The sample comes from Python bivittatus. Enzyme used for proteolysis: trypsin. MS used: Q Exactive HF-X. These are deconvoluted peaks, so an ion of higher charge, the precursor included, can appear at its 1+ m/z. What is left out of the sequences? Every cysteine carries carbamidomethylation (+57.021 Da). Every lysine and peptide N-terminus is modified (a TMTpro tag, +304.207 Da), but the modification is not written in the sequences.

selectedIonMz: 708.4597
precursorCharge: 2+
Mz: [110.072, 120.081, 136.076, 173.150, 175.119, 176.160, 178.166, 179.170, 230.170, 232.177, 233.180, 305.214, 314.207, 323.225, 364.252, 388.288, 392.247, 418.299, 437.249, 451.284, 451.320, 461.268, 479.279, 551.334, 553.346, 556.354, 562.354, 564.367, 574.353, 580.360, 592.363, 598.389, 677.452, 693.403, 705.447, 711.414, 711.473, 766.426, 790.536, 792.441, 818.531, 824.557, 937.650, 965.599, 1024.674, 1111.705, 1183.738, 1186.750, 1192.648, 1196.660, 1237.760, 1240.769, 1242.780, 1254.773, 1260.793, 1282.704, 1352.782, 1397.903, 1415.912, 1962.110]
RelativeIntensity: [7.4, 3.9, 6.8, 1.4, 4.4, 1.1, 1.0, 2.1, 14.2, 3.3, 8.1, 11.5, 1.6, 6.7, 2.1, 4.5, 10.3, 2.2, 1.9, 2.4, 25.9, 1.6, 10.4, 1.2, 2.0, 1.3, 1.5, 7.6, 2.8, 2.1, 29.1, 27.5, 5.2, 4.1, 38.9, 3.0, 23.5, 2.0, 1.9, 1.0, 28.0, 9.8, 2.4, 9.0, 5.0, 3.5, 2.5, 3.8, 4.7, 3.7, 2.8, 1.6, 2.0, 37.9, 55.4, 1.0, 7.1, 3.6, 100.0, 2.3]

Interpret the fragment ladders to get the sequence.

Precursor m/z = 708.4597, charge = 2+, neutral mass = 1414.905 Da.

y fragments, read from the C-terminus, starting with one water and one proton (19.018):
y1 451.320: +432.302 = K(+304.21)
y2 598.389: +147.069 = F
y3 711.473: +113.084 = L/I
y4 824.557: +113.084 = L/I
y6 1024.674: +200.117 = tentatively L/I + S, or T + V, order unknown
Remainder from the last y ion to MH+: 391.24 = S with the terminal +304.21

The b series goes from the N-terminus, and its starting value is a proton (1.007):
b1 392.247: +391.240 = S with the terminal +304.21
b2 479.279: +87.032 = S
b3 592.363: +113.084 = L/I
b4 705.447: +113.084 = L/I
b5 818.531: +113.084 = L/I
b6 965.599: +147.068 = F
The last b ion falls 432.30 short of MH+ minus water, which corresponds to K(+304.21)

The matching sequence is SSLIIFK, which has a calculated mass of 1414.904 Da. The steps do not tell L from I, so the letters chosen there are not shown by the ladders.

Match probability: 99%
Identified fragments:
ion	m/z
parent	1415.91
b4	705.45
b3	592.36
b5	818.53
y2	598.39
y1	451.32
y3	711.47
cleaved tag	305.21
b2	479.28
b1	392.25
y4	824.56
b6	965.60
a3	564.37
a4	677.45
y6	1024.67
F immonium	120.08
b3-H2O	574.35
a2	451.28
a1	364.25
a5	790.54
b2-H2O	461.27
int. SLI	314.21